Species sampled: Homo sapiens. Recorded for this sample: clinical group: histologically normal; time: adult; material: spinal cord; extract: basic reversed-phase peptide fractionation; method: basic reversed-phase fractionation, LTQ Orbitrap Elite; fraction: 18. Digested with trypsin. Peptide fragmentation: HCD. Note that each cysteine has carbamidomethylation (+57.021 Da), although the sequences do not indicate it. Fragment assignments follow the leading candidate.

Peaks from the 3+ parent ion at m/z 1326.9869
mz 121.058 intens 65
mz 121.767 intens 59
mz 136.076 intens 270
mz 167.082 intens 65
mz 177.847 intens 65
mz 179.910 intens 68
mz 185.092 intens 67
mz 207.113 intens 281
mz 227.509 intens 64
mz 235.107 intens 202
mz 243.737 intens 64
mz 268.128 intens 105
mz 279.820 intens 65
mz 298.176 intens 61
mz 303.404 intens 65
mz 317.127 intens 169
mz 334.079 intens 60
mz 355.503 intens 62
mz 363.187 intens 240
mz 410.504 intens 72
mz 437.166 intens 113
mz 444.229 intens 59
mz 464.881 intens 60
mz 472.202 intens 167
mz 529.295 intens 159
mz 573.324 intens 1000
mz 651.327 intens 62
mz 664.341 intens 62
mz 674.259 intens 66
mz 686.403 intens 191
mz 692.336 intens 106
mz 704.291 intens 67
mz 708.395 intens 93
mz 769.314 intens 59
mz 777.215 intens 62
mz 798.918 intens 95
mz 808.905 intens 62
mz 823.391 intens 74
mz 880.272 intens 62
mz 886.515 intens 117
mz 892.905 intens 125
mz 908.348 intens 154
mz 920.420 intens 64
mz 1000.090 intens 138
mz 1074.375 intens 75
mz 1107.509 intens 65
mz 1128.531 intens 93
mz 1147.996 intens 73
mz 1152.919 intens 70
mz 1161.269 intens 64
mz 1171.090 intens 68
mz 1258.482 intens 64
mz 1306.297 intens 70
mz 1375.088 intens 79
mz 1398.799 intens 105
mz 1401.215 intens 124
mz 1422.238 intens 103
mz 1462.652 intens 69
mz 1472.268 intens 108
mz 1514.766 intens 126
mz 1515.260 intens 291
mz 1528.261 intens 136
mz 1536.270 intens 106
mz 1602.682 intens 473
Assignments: y3 +SEK at 363.187, y5 +PL at 573.324, y6 +L at 686.403, y8 +SL at 886.515, y13 at 1398.799, y24(2+) at 1401.215, b2 +AY at 235.107, b4 +SD at 437.166, b9 at 908.348, b7-H2O at 704.291, a2 at 207.113, int(PLS) at 298.176, int(PSTGE) at 472.202, imm. Y at 136.076
Proposed sequence: AYSDPSTGEPATYGELQQRCRPDQLTGLSLLPLSEK as its M+1 isotope (confidence 60%); alternatively AYSDPSTGEPATYGELQ(deam)QRCRPDQLTGLSLLPLSEK (confidence 10%); alternatively AYSDPSTGEPATYGELQQ(deam)RCRPDQLTGLSLLPLSEK (confidence 10%); alternatively AYSDPSTGEPATYGELQQRCRPDQ(deam)LTGLSLLPLSEK (confidence 5%)
Source protein: Plectin (PLEC, Q15149) | Species: Homo sapiens | Neutral mass: 3977.939 Da (M+1 peak)